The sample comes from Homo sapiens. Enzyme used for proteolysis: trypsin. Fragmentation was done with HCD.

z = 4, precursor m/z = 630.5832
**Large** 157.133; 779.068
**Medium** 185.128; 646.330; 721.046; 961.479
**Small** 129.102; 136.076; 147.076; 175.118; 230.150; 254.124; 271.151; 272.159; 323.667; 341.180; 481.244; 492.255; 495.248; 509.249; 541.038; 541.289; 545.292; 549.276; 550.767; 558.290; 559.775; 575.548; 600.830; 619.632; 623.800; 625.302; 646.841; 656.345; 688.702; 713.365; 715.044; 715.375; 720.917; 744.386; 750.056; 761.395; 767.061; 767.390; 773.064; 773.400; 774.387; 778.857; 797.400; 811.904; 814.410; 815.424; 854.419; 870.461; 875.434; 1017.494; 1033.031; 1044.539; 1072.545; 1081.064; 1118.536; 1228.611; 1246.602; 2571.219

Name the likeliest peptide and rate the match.
#1 AISSPTVSRLTDTTKFTGSHKER, near certain, 99%

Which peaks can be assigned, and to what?
mz,ion
157.133,a2
175.118,y1
185.128,b2
230.150,int. TK
272.159,b3
341.180,b4-18
481.244,y8^2
545.292,y9^2
656.345,y5
688.702,y18^3
713.365,y6
721.046,y19^3
750.056,y20^3
779.068,y21^3
814.410,y7
961.479,y8
1044.539,b20^2
1072.545,y9-17
1081.064,y19^2

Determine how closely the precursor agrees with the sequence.
Error in ppm: -4.1 (calculated m/z 630.5858).

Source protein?
Tubulin polymerization-promoting protein (TPPP, O94811), residues 157 to 179.

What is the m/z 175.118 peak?
Identity of m/z 175.118: y1 - the last residue (R), charge 1+.

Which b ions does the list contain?
b2, b3 and b20.